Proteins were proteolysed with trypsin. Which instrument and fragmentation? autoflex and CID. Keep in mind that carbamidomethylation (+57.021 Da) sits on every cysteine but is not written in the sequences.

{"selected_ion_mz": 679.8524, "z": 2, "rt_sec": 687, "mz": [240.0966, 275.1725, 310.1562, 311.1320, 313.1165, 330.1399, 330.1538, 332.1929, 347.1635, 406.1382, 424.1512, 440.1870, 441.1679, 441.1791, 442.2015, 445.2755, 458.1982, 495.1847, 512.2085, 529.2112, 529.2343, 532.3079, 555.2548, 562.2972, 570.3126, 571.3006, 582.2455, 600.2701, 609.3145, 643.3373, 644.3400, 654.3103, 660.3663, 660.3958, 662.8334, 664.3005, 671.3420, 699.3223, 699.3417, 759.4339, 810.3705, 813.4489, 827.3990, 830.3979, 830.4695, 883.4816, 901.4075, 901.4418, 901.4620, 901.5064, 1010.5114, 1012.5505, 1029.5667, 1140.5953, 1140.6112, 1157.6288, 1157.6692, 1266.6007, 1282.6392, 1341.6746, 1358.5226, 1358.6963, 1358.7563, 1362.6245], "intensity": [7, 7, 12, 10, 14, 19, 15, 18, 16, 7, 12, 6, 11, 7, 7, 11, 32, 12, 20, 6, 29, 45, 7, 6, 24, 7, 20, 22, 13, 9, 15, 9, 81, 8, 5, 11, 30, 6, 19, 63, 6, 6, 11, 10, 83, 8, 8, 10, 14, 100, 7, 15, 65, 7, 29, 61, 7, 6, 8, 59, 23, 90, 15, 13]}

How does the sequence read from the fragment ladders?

The precursor appears at m/z 679.8524 with charge 2+; its neutral mass is 1357.690 Da.

From a start of water plus a proton (19.018), the y ions read from the C-terminal end:
y2 275.1725: +256.1547 = a gap consistent with K + Q
y3 332.1929: +57.0204 = G
y4 445.2755: +113.0826 = L/I
y5 532.3079: +87.0324 = S
y6 660.3663: +128.0584 = Q
y7 759.4339: +99.0676 = V
y8 830.4695: +71.0356 = A
y9 901.5064: +71.0369 = A
y10 1029.5667: +128.0603 = Q
y11 1157.6288: +128.0621 = Q
Subtracting the last y ion from MH+: 201.07 = a gap consistent with N + S

The b-ion series, read from the N-terminus, with a start of 1.007 (one proton):
b ion 330.1399: +329.1326 = an unresolved gap
b ion 458.1982: +128.0583 = Q
b ion 529.2343: +71.0361 = A
b ion 600.2701: +71.0358 = A
b ion 699.3417: +99.0716 = V
b ion 827.3990: +128.0573 = Q

That gives <gap 201.07>QQAAVQSLG<gap 256.1547>; these steps do not settle the rest. Any L could be I.

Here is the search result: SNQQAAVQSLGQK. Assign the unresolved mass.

201.07: SN, 201.075 by calculation
256.1547: QK, 256.154 by calculation
Total: 1357.695 Da calculated, 1357.690 Da from the precursor.

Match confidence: secure, 99%
Fragment matches: y2 = 275.1725, b3-NH3 = 313.1165, b3 = 330.1399, y3 = 332.1929, b4-H2O = 440.1870, b4-NH3 = 441.1679, internal NQQA = 442.2015, y4 = 445.2755, b4 = 458.1982, b5-NH3 = 512.2085, b5 = 529.2343, y5 = 532.3079, y11-H2O++ = 570.3126, b6 = 600.2701, y6-NH3 = 643.3373, y6 = 660.3663, precursor-NH3++ = 671.3420, b7 = 699.3417, y7 = 759.4339, b8-NH3 = 810.3705, y8-NH3 = 813.4489, b8 = 827.3990, y8 = 830.4695, y9 = 901.5064, y10 = 1029.5667, y11-NH3 = 1140.5953, y11 = 1157.6288, precursor = 1358.6963